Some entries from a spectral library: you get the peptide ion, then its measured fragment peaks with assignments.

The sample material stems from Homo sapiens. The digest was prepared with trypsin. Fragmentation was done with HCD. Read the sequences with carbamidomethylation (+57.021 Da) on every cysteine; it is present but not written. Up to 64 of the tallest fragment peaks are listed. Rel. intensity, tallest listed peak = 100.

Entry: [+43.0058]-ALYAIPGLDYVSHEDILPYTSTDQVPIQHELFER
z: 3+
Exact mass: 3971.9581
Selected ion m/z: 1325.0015
> 136.076;11 (Imm-Y)
> 175.119;5 (y1)
> 183.149;3
> 200.139;6 (a2)
> 228.134;40 (b2)
> 235.107;4 (internal YA)
> 261.123;2 (internal PY)
> 268.165;2 (internal IPG)
> 277.154;3 (internal LY)
> 304.161;2 (y2)
> 339.203;2 (internal PIQ)
> 348.191;11 (internal LYA)
> 362.170;3 (internal PYT)
> 363.202;9 (a3)
> 374.170;3
> 383.191;6 (internal PGLD)
> 391.197;100 (b3)
> 419.227;5
> 451.229;4 (y3)
> 462.234;63 (b4)
> 469.167;2 (internal SHED)
> 546.255;5 (internal PGLDY)
> 564.314;5 (y4)
> 575.318;3 (b5)
> 582.248;2
> 584.809;8 (y9++)
> 608.305;2
> 617.328;3
> 645.322;5 (internal PGLDYV)
> 665.278;2 (internal PYTSTD)
> 693.357;4 (y5)
> 695.333;3
> 731.298;2
> 732.355;2
> 830.414;10 (y6)
> 841.418;3 (y14-NH3++)
> 869.415;6
> 892.400;2
> 957.464;3
> 958.473;9 (y7)
> 998.456;5
> 1030.503;2 (y17++)
> 1071.559;2 (y8)
> 1113.484;10
> 1151.590;3 (y9-NH3)
> 1168.609;45 (y9)
> 1198.565;3
> 1226.567;11
> 1267.679;5 (y10)
> 1311.653;2
> 1339.650;19
> 1378.694;3
> 1395.740;8 (y11)
> 1452.724;2
> 1508.729;3 (y25++)
> 1510.761;3 (y12)
> 1517.691;4
> 1599.230;2
> 1611.802;2 (y13)
> 1612.828;2
> 1691.323;5 (y29-NH3++)
> 1698.855;4 (y14)
> 1699.835;12 (y29++)
> 1799.891;3 (y15)
END
Match confidence: 0.99

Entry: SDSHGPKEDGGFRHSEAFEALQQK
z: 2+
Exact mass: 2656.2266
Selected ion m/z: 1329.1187
> 225.098;11 (internal SH)
> 257.124;9 (internal QQ)
> 257.160;16 (y2-H2O)
> 258.144;20 (y2-NH3)
> 275.171;15 (y2)
> 381.152;10
> 385.219;34 (y3-H2O)
> 386.202;40 (y3-NH3)
> 399.161;27 (a4)
> 403.229;22 (y3)
> 409.146;11 (b4-H2O)
> 427.156;21 (b4)
> 456.184;12 (a5)
> 484.178;47 (b5)
> 516.311;26 (y4)
> 527.244;15 (internal PKEDG)
> 587.350;45 (y5)
> 664.300;9
> 709.322;11 (b7)
> 716.391;14 (y6)
> 751.338;20
> 820.357;20 (b8-H2O)
> 858.389;19
> 863.456;12 (y7)
> 914.928;9
> 934.498;15 (y8)
> 953.393;100 (b9)
> 970.441;13
> 978.959;11
> 1022.451;9
> 1026.962;12
> 1035.939;16 (b19++)
> 1057.461;10
> 1062.954;11 (b20-NH3++)
> 1071.462;40 (b20++)
> 1087.529;11 (y19++)
> 1088.034;16 (y19++ iso1)
> 1090.999;10
> 1091.507;18
> 1107.023;10
> 1114.001;11
> 1116.043;40 (y20++)
> 1128.008;29 (b21++)
> 1155.026;9
> 1164.535;11
> 1176.056;11 (y21-NH3++)
> 1183.019;9 (b22-H2O++)
> 1192.034;39 (b22++)
> 1201.034;13
> 1210.568;10
> 1219.579;23 (y22-NH3++)
> 1228.088;67 (y22++)
> 1247.552;11 (b23-NH3++)
> 1256.064;32 (b23++)
> 1265.070;31
> 1287.622;10 (y11)
> 1311.592;18
> 1312.578;12
> 1320.112;57 (precursor-H2O++)
> 1320.610;100 (precursor-NH3++)
> 1370.589;12
> 1687.807;11 (y15-NH3)
> 1704.842;66 (y15)
> 1819.850;13 (y16)
END
Match confidence: 0.99

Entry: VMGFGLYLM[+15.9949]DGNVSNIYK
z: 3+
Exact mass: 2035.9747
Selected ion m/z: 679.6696
> 120.082;60 (Imm-F)
> 129.103;16 (y1-H2O)
> 133.087;59
> 136.076;46 (Imm-Y)
> 147.113;17 (y1)
> 155.118;49
> 157.135;9
> 164.857;8
> 173.129;14
> 177.112;26
> 187.148;8
> 201.123;16
> 203.122;100 (a2)
> 228.135;13 (internal NI)
> 230.114;18
> 231.117;46 (b2)
> 249.160;10
> 263.069;10 (internal M[+15.9949]D)
> 283.144;11
> 284.011;14
> 298.144;11
> 310.177;22 (y2)
> 396.032;36
> 481.234;13
> 514.758;13
> 532.248;12
> 537.307;43 (y4)
> 551.336;13
> 572.824;14
> 578.770;19 (y10++)
> 579.781;12
> 594.299;13
> 595.279;12
> 605.316;23 (b6)
> 609.323;50
> 610.001;17
> 624.334;80 (y5)
> 635.306;24 (y11++)
> 661.356;13
> 673.365;42
> 675.711;13
> 723.385;16
> 724.402;17
> 733.909;19
> 768.383;50 (b7)
> 782.405;17
> 801.898;18 (y14++)
> 837.453;17 (y7)
> 846.066;50
> 872.445;22
> 881.460;44 (b8)
> 894.474;45 (y8)
> 902.428;87
> 902.943;24
> 903.944;44 (y16++)
> 904.460;15
> 912.979;18
> 1009.501;48 (y9)
> 1010.497;64 (b9-H2O)
> 1015.522;26
> 1156.524;19 (y10)
> 1270.636;15
END
Match confidence: 0.99

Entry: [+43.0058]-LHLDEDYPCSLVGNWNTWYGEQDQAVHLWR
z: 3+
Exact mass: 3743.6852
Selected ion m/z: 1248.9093
> 130.065;12
> 136.076;8 (Imm-Y)
> 159.092;56 (Imm-W)
> 175.119;35 (y1)
> 223.155;16 (internal HL-CO)
> 251.150;36 (internal HL)
> 258.090;13 (internal PC)
> 277.130;10
> 294.156;98 (b2)
> 301.129;14 (internal NW)
> 327.112;9 (internal PCS-H2O)
> 345.122;13 (internal PCS)
> 361.197;52 (y2)
> 364.235;9
> 366.177;11 (internal HLD)
> 384.166;8 (internal WNT-H2O)
> 402.176;10 (internal WNT)
> 407.239;22 (b3)
> 430.213;8
> 458.206;12 (internal PCSL)
> 474.281;42 (y3)
> 522.267;25 (b4)
> 557.275;9 (internal PCSLV)
> 573.239;8
> 610.245;18
> 611.340;87 (y4)
> 651.309;18 (b5)
> 669.830;9 (y11++)
> 710.408;23 (y5)
> 723.330;9
> 745.314;9
> 749.309;15
> 751.862;9
> 766.335;64 (b6)
> 773.310;15
> 781.444;24 (y6)
> 858.394;8
> 886.391;19
> 901.399;16 (a7)
> 909.503;50 (y7)
> 929.399;77 (b7)
> 1024.528;29 (y8)
> 1028.448;8
> 1118.502;8
> 1130.513;9 (y18++)
> 1152.581;24 (y9)
> 1192.062;11
> 1255.498;12 (b10-H2O)
> 1273.514;12 (b10)
> 1281.624;9 (y10)
> 1282.622;13 (y10 iso1)
> 1338.653;100 (y11)
> 1368.577;11 (b11-H2O)
> 1386.596;13 (b11)
> 1485.682;19
> 1486.658;15
> 1501.717;59 (y12)
> 1624.759;8
> 1657.716;9
> 1687.798;30 (y13)
> 1788.826;10
> 1789.837;15
> 1902.896;15 (y15)
> 1903.862;12
END
Match confidence: 0.99